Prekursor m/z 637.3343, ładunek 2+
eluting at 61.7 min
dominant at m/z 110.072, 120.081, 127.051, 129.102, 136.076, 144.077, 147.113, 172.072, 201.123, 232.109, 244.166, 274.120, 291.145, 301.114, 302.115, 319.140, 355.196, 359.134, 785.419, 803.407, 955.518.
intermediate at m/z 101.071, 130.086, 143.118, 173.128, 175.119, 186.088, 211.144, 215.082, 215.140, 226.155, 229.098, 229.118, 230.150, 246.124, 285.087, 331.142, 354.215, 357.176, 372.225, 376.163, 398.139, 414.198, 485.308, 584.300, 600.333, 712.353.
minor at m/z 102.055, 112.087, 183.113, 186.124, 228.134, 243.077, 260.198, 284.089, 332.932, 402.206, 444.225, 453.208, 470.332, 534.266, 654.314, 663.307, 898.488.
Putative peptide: [Carbamidomethyl]-NFGIGQDIQPK (80%)
Neutral mass: 1272.654 Da
Ions assigned:
120.081 → immonium F
291.145 → a2
244.166 → y2
129.102 → y1-H2O
785.419 → y7
144.077 → a1
172.072 → b1
955.518 → y9
359.134 → b3-NH3
201.123 → int. DI-CO
319.140 → b2
302.115 → b2-NH3
355.196 → y3-NH3
147.113 → y1
301.114 → int. GQD
354.215 → y3-H2O
101.071 → immonium Q
186.088 → int. GQ
600.333 → y5
226.155 → y2-H2O
414.198 → int. IGQD
376.163 → b3
130.086 → y1-NH3
372.225 → y3
485.308 → y4
357.176 → int. QDI
229.118 → int. DI
228.134 → int. GIG

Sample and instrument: Organisms in this study: Escherichia coli and Homo sapiens. Conditions of this sample: strain: HEK-293; material: cells; method: Q Exactive, data-dependent HCD, unlabeled. The protease used was trypsin. The data were collected using HCD fragmentation.